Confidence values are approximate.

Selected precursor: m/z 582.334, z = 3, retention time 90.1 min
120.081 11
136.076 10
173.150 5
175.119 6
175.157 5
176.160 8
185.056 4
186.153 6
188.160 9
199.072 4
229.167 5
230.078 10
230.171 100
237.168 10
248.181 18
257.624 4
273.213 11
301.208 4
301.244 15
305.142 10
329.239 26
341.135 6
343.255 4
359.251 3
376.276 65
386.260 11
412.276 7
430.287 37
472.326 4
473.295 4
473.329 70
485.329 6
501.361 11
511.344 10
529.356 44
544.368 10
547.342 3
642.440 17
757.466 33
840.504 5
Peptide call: (tmt)-VTVLDTNDNAPK(tmt), 99%
Formula: C70[13C]8H131N17[15N]2O25; Bonds covered: 8 of 11; From protein: Protocadherin 1 (Pcdh1, F7BJK1); Protein positions: 107-118; Organism: Mus musculus; Measured neutral mass: 1743.980 Da
Fragment assignments: 230.078 internal-ND | 230.171 cleaved tag | 237.168 y2 2+ | 301.244 a1 | 329.239 b1 | 359.251 y1-NH3 | 376.276 y1 | 412.276 b2-H2O | 430.287 b2 | 473.329 y2 | 501.361 a3 | 511.344 b3-H2O | 529.356 b3 | 544.368 y3 | 642.440 b4 | 757.466 b5 | 840.504 b6-H2O

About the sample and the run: Source species: Mus musculus. Experimental condition: material: cultured cortical neurons; time: 14-15 days in vitro; medium: Basal Medium Eagle with B-27, FBS, glucose, L-glutamine; extract: phosphopeptide enrichment; mixed conditions: control vector (channels 126-128C) and Slk knockdown shRNA (channels 129N-131). The protease used was trypsin. MS instrument: Q Exactive | fragmentation: HCD.